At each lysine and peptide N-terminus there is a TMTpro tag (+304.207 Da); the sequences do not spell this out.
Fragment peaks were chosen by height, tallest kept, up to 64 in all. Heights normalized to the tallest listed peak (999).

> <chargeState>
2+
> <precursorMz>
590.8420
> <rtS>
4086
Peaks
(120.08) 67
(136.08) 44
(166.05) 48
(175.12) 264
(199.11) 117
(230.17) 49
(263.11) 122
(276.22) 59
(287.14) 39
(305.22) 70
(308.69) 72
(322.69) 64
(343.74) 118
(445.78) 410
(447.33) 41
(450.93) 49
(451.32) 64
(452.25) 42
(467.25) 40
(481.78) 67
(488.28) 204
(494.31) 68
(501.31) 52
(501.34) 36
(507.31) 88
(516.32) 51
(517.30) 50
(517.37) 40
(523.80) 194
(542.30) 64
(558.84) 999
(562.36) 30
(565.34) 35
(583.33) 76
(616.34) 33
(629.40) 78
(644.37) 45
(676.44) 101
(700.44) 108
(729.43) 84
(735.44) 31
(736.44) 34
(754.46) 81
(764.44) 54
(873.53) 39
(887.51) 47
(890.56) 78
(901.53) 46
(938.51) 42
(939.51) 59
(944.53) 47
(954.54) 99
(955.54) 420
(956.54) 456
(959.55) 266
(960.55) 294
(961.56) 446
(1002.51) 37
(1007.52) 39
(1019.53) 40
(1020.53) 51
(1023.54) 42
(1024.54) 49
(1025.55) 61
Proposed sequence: M(ox)LQALER
Assignment confidence: 0.90
PTMs: oxidation on M1; Calculated monoisotopic mass: 1179.6606 Da; Cleavages seen: 5 of 6; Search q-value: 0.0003; Protein: Protein SCAI (Scai, Q8C8N2); Location: 300-306; Taxon: Mus musculus; Precursor neutral mass: 1179.669 Da; Order taken from the database: L5-E6
Fragment matches: 175.12 [y1] | 287.14 [y2-NH3] | 305.22 [whole tag] | 452.25 [b1] | 488.28 [y4] | 501.34 [b2-CH4SO] | 558.84 [precursor-CH4SO++] | 565.34 [b2] | 616.34 [y5] | 629.40 [b3-CH4SO] | 700.44 [b4-CH4SO] | 729.43 [y6] | 736.44 [a4] | 764.44 [b4]

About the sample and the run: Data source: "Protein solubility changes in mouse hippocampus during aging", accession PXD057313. Source species: Mus musculus. The sample: run type: fraction series; material: hippocampus; fraction: 1. The peptides result from digestion with trypsin. MS2 spectra: HCD, acquired on Orbitrap Exploris 480.